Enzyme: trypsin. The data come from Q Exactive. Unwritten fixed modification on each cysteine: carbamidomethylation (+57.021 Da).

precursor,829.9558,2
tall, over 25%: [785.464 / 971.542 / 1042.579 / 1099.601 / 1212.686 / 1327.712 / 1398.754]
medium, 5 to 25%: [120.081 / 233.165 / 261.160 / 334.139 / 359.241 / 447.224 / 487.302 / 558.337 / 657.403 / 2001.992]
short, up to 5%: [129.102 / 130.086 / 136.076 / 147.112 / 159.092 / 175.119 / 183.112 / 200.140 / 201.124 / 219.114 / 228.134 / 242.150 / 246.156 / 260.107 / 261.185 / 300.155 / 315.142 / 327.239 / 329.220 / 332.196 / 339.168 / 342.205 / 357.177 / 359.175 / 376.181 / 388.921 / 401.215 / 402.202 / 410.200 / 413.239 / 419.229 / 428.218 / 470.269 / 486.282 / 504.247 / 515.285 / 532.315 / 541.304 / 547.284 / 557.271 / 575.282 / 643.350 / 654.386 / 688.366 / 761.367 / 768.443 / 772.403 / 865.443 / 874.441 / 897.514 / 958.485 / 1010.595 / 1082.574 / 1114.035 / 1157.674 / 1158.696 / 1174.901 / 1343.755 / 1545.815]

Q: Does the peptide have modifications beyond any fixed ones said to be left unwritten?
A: No modifications to list.

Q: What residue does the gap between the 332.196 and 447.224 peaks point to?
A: The separation is 115.028, consistent with aspartate (D) at residue mass 115.027.

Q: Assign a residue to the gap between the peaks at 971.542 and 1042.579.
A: With a residue mass of 71.037, alanine (A) matches the gap of 71.037.

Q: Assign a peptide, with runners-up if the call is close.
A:
- IFADLGAWQVAQLAR (0.99)

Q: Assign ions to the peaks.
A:
- 120.081: Imm-F
- 159.092: Imm-W
- 175.119: y1
- 219.114: int FA
- 233.165: a2
- 242.150: int QL
- 246.156: y2
- 261.160: b2
- 300.155: int ADL
- 332.196: b3
- 334.139: int FAD
- 357.177: int ADLG
- 359.241: y3
- 419.229: a4
- 447.224: b4
- 470.269: y4-17
- 487.302: y4
- 558.337: y5
- 657.403: y6
- 688.366: b7
- 768.443: y7-17
- 785.464: y7
- 874.441: b8
- 971.542: y8
- 1042.579: y9
- 1082.574: y10-17
- 1099.601: y10
- 1212.686: y11
- 1327.712: y12
- 1398.754: y13
- 1545.815: y14
Probable co-eluting peptide: QVMQSWADAEWFLSRPPLAEK [z=3] - y1 147.112, b2 228.134, b3 359.175, y6 654.386, y8 897.514, y9 1010.595, y10 1157.674, y11 1343.755